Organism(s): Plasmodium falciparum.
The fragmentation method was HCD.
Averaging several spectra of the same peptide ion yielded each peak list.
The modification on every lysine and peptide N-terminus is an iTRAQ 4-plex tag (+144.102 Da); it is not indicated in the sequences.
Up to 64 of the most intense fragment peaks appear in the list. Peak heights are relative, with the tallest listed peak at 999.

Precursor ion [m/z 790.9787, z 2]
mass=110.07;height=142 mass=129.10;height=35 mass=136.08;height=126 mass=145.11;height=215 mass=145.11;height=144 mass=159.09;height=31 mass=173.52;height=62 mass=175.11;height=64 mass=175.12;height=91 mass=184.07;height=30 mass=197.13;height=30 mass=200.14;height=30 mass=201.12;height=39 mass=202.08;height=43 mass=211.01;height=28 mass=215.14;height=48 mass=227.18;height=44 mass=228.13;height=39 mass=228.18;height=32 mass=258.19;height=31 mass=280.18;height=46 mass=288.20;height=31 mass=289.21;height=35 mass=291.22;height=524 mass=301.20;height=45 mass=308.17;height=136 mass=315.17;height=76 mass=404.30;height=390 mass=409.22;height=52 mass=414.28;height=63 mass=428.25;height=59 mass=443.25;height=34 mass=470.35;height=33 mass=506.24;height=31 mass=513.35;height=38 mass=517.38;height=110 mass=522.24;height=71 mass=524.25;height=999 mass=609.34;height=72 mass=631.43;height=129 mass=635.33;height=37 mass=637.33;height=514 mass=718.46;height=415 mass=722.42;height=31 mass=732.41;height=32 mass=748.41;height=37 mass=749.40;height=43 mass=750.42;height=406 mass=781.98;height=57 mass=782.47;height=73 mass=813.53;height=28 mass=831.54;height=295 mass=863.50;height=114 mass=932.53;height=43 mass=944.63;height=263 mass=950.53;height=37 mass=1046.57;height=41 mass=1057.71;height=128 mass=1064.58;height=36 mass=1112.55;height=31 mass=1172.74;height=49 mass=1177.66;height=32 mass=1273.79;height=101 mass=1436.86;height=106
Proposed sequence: YTDILISNILK (0.99)
Elemental formula: C68[13C]6H125N15[15N]2O20 | Monoisotopic mass: 1579.9429 Da | Share of listed intensity explained: 82% | Bond coverage: 10 of 10 | Residues the ladder does not order: none
Assignments:
* 291.22 = y1
* 404.30 = y2
* 517.38 = y3
* 631.43 = y4
* 718.46 = y5
* 831.54 = y6
* 944.63 = y7
* 1057.71 = y8
* 1172.74 = y9
* 1273.79 = y10
* 308.17 = b1
* 409.22 = b2
* 524.25 = b3
* 637.33 = b4
* 750.42 = b5
* 863.50 = b6
* 950.53 = b7
* 1064.58 = b8
* 1177.66 = b9
* 813.53 = y6-H2O
* 506.24 = b3-H2O
* 732.41 = b5-H2O
* 932.53 = b7-H2O
* 1046.57 = b8-H2O
* 280.18 = a1
* 609.34 = a4
* 722.42 = a5
* 781.98 = prec-H2O 2+
* 782.47 = prec-NH3 2+
* 184.07 = int(SN-H2O)
* 200.14 = int(NI-CO)
* 201.12 = int(IS)
* 202.08 = int(SN)
* 227.18 = int(IL)
* 228.13 = int(NI)
* 315.17 = int(ISN)
* 428.25 = int(LISN)
* 443.25 = int(TDIL)
* 136.08 = immonium Y
* 145.11 = cleaved tag